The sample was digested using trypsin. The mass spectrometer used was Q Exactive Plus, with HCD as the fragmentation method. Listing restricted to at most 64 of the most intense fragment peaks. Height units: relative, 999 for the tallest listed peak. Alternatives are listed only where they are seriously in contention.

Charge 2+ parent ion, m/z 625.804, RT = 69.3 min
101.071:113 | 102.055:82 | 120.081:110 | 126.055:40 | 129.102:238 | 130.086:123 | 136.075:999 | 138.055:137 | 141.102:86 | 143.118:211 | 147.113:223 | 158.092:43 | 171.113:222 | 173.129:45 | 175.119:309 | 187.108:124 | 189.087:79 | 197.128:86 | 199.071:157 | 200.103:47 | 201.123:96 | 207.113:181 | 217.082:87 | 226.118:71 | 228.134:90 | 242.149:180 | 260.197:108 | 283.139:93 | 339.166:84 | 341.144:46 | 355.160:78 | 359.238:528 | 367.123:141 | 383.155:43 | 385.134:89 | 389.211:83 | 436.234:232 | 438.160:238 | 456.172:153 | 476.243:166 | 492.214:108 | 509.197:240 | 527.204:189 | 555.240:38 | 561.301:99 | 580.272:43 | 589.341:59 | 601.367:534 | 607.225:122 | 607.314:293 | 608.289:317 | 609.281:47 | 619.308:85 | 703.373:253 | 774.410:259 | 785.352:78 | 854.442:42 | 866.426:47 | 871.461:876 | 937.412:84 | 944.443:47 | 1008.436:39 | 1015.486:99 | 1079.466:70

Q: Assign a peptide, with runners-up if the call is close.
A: ESYPANLSGGQK (0.99)

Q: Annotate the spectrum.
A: 101.07 immonium Q; 102.06 a(1); 129.10 y(1)-H2O; 130.09 y(1)-NH3; 136.08 immonium Y; 147.11 y(1); 189.09 a(2); 199.07 b(2)-H2O; 217.08 b(2); 283.14 int. PAN; 389.21 y(4); 436.23 y(9) 2+; 476.24 y(5); 703.37 y(7); 774.41 y(8); 854.44 y(9)-NH3; 871.46 y(9)

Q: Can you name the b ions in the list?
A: b2.

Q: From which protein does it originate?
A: Methionine import ATP-binding protein MetN (metN, Q9KTJ5), residues 135 to 146.